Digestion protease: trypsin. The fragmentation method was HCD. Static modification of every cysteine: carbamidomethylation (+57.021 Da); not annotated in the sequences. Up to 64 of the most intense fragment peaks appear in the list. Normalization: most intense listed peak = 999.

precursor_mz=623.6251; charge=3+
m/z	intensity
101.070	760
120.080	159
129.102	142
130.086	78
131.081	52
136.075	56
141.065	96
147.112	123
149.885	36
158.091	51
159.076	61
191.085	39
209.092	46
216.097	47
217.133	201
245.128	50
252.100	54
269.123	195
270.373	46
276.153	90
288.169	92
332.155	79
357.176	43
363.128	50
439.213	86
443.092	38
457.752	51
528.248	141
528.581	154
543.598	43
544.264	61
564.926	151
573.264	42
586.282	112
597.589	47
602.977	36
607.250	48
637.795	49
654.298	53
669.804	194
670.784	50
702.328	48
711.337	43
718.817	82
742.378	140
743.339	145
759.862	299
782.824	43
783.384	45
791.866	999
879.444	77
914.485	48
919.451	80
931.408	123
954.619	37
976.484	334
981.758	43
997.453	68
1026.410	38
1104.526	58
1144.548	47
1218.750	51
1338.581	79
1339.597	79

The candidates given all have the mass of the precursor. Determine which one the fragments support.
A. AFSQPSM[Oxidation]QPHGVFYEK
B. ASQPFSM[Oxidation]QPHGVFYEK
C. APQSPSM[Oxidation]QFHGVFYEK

The peptide is ASQPFSM[Oxidation]QPHGVFYEK (B).

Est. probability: 99%
Ion assignments: 101.070 [imm Q], 120.080 [imm F], 129.102 [y1-H2O], 130.086 [y1-NH3], 131.081 [a2], 136.075 [imm Y], 141.065 [b2-H2O], 147.112 [y1], 159.076 [b2], 216.097 [internal SQ], 217.133 [internal PF-CO], 245.128 [internal PF], 269.123 [b3-H2O], 276.153 [y2], 332.155 [internal PFS], 363.128 [internal SM[Oxidation]Q], 439.213 [y3], 528.248 [y13+++], 528.581 [y13+++ isotope], 544.264 [y9-NH3++], 586.282 [y4], 607.250 [internal PFSM[Oxidation]Q], 669.804 [y11++], 711.337 [y12-CH4SO++], 742.378 [y6], 743.339 [y12++], 759.862 [y13-CH4SO++], 791.866 [y13++], 879.444 [y7], 976.484 [y8], 1104.526 [y9], 1338.581 [y11]